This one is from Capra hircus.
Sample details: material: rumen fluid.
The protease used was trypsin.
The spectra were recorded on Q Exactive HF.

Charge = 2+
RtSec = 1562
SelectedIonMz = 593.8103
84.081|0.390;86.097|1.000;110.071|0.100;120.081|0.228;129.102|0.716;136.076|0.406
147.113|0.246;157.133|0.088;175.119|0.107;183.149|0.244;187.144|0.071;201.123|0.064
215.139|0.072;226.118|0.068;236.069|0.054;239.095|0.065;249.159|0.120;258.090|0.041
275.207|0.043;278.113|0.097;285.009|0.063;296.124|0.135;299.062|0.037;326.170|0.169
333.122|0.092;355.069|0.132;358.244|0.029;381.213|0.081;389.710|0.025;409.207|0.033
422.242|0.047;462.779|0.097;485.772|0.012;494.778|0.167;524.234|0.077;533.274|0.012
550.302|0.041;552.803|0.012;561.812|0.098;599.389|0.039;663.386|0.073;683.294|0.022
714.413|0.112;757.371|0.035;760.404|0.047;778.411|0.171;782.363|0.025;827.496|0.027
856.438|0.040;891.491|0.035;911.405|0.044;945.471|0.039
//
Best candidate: (pyro)-QSPIDLQM(ox)KK (firm)
Formula: C51H87N13O17S
Monoisotopic mass: 1185.6064 Da
Intensity explained: 64%
Cleavages seen: 8 of 9
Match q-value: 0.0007
Precursor neutral mass: 1185.606 Da
Stretches of unproven order: Q1-S2
Identified fragments:
147.113  y1
275.207  y2
422.242  y3
550.302  y4
663.386  y5
778.411  y6
389.710  y6²⁺
891.491  y7
494.778  y8²⁺
296.124  b3
409.207  b4
524.234  b5
129.102  y1-H2O
358.244  y3-CH4SO
533.274  y4-NH3
599.389  y5-CH4SO
714.413  y6-CH4SO
760.404  y6-H2O
827.496  y7-CH4SO
462.779  y8-CH4SO²⁺
485.772  y8-H2O²⁺
278.113  b3-H2O
381.213  a4
561.812  parent-CH4SO²⁺
326.170  internal PID
84.081  imm. K-NH3
86.097  imm. L/I